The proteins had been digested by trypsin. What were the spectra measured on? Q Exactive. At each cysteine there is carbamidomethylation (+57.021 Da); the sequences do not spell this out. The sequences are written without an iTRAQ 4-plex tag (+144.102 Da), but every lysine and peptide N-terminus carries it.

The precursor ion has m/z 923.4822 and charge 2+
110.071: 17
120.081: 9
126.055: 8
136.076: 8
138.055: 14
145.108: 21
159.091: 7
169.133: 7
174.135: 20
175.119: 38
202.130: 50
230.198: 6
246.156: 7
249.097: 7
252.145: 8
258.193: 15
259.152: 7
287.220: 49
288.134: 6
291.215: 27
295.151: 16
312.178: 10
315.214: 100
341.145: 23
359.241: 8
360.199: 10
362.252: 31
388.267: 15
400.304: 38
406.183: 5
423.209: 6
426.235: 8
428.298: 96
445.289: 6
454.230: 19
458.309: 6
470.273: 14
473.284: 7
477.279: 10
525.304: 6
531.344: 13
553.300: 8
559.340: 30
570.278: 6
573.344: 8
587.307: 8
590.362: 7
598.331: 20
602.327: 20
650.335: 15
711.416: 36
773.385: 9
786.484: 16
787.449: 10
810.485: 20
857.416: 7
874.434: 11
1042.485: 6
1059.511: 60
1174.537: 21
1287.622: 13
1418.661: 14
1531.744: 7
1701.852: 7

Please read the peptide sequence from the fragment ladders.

The 2+ precursor ion, m/z 923.4822, has neutral mass 1844.950 Da.

y series read C-terminus first; origin at water plus a proton (19.018):
y1 175.119: +156.101 = R
y2 312.178: +137.059 = H
y4 587.307: +275.129 = perhaps F + Q (order unknown)
y5 773.385: +186.078 = W
y6 874.434: +101.049 = T
y8 1059.511: +185.077 = perhaps A + N, or G + Q (order unknown)
y9 1174.537: +115.026 = D
y10 1287.622: +113.085 = L/I
y11 1418.661: +131.039 = M
y12 1531.744: +113.083 = L/I
Between the last y ion and the whole peptide (MH+): 314.21 = perhaps A + V, or G + L/I, after taking off the terminal +144.10 (order unknown)

b ladder, read from the N-terminal end, beginning with a proton (1.007):
b1 202.130: +201.123 = G with the terminal +144.10
b2 315.214: +113.084 = L/I
b3 428.298: +113.084 = L/I
b4 559.340: +131.042 = M
b6 787.449: +228.109 = perhaps D + L/I, or E + V, or M + P (order unknown)

So far the sequence reads GLLMLD(185.077 Da)TW(275.129 Da)HR, with masses in place of the unread parts. L = Leu or Ile.

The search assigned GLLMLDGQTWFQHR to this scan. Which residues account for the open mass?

- GQ: calculated 185.080, observed 185.077
- FQ: calculated 275.127, observed 275.129
The peptide's calculated mass is 1844.948 Da.

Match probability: 99%
Peak labels: 175.119: y(1)+, 312.178: y(2)+, 587.307: y(4)+, 773.385: y(5)+, 874.434: y(6)+, 1059.511: y(8)+, 1174.537: y(9)+, 1287.622: y(10)+, 1418.661: y(11)+, 1531.744: y(12)+, 202.130: b(1)+, 315.214: b(2)+, 428.298: b(3)+, 559.340: b(4)+, 787.449: b(6)+, 295.151: y(2)-NH3+, 423.209: y(3)-NH3+, 570.278: y(4)-NH3+, 1042.485: y(8)-NH3+, 174.135: a(1)+, 287.220: a(2)+, 400.304: a(3)+, 531.344: a(4)+, 288.134: int. TW, 110.071: immonium H, 120.081: immonium F, 159.091: immonium W, 145.108: intact tag